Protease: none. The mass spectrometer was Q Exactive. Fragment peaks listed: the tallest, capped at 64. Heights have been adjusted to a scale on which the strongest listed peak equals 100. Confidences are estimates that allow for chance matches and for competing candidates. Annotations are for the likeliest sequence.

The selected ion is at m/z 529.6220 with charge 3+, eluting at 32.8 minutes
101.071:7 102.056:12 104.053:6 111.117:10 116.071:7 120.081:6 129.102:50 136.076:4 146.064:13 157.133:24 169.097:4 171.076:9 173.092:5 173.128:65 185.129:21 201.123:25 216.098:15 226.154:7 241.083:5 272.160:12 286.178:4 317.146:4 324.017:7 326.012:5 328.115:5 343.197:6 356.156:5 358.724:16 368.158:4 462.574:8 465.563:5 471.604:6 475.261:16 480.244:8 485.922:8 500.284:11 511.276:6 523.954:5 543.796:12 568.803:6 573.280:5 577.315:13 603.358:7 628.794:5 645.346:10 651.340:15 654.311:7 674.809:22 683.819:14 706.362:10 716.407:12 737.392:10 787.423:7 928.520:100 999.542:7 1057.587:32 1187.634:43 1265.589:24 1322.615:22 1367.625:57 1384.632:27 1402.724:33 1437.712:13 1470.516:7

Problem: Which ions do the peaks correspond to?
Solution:
mz,ion
157.13,a2
185.13,b2
286.18,b3
317.15,internal TNT
358.72,y6++
475.26,y4
500.28,y9++
523.95,precursor-NH3+++
543.80,y10++
603.36,y5
651.34,y12++
737.39,y14++
928.52,y8
999.54,y9
1187.63,y11
1402.72,y13

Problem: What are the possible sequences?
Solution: LATNTSAPDLKNVRS
How sure: secure, 99%

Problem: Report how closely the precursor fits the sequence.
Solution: Calculated m/z 529.6214 implies an error of +1.1 ppm.

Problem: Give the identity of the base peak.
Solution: Peak at m/z 928.520, assigned y8: the last 8 residues (PDLKNVRS), charge 1+.

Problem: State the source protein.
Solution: Microtubule-associated protein 4 (MAP4, P27816, Homo sapiens), residues 923 to 937.

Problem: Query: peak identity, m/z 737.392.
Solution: Peak at m/z 737.392, assigned y14++: the last 14 residues (ATNTSAPDLKNVRS), charge 2+.